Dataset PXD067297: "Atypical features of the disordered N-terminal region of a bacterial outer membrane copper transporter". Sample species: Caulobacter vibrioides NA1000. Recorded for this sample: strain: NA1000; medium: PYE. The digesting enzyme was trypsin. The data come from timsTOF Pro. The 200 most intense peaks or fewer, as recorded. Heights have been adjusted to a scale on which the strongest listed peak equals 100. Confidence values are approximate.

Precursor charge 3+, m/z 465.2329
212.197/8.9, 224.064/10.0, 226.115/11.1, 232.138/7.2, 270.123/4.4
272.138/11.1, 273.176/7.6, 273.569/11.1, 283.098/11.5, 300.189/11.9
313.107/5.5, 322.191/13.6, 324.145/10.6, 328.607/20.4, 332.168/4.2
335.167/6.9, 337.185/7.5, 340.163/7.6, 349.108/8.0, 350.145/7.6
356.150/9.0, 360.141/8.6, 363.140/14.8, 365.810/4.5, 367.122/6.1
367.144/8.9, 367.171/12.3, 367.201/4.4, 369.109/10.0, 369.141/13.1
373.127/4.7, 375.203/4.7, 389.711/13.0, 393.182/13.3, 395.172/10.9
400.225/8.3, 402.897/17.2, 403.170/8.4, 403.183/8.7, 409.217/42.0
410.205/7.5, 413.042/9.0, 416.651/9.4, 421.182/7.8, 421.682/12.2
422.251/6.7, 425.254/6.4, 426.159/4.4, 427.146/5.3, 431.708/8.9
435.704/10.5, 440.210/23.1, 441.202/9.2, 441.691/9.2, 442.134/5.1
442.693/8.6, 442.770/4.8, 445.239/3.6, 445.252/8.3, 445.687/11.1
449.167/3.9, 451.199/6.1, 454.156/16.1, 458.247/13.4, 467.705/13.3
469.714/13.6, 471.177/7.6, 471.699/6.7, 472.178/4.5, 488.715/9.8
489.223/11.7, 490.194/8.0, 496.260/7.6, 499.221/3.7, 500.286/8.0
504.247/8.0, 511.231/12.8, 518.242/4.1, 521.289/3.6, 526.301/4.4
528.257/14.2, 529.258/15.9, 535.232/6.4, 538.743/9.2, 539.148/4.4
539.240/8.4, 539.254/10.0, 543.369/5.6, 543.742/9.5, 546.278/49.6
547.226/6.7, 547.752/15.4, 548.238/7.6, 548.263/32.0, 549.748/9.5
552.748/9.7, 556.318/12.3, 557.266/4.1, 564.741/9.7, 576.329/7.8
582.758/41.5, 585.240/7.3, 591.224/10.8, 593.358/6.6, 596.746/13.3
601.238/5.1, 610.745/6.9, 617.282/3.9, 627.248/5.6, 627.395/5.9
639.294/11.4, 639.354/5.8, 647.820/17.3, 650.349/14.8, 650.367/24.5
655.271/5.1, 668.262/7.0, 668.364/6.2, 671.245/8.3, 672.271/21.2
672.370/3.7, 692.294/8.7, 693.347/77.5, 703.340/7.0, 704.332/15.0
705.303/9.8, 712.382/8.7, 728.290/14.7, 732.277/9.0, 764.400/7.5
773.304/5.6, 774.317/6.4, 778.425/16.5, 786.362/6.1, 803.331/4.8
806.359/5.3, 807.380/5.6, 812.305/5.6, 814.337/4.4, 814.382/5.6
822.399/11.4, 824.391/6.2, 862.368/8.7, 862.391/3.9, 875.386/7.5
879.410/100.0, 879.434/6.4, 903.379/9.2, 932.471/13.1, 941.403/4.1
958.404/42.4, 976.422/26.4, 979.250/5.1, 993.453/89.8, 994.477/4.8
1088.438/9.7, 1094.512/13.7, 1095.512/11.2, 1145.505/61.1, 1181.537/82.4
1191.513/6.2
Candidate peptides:
1. VLSTNGEFHSFR	99%
Precursor error: -1.2 ppm
Share of listed intensity explained: 36%
Bonds covered: 10 of 11
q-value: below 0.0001
Protein: Cysteine desulfhydrase/selenocysteine lyase (CCNA_02979, A0A0H3CDL2)
Residues: 112-123
Protein's organism: Caulobacter vibrioides
Residues whose order the peaks leave open: F11-R12
Identified fragments: 300.19 -> b3 | 322.19 -> y2 | 403.18 -> y6-17(2+) | 409.22 -> y3 | 440.21 -> y7(2+) | 488.72 -> y8-17(2+) | 528.26 -> y4-18 | 529.26 -> y4-17 | 538.74 -> y9-18(2+) | 546.28 -> y4 | 547.75 -> y9(2+) | 582.76 -> y10-17(2+) | 639.29 -> y11-17(2+) | 647.82 -> y11(2+) | 693.35 -> y5 | 822.40 -> y6 | 862.37 -> y7-17 | 879.41 -> y7 | 976.42 -> y8-17 | 993.45 -> y8 | 1094.51 -> y9 | 1095.51 -> y9+i | 1181.54 -> y10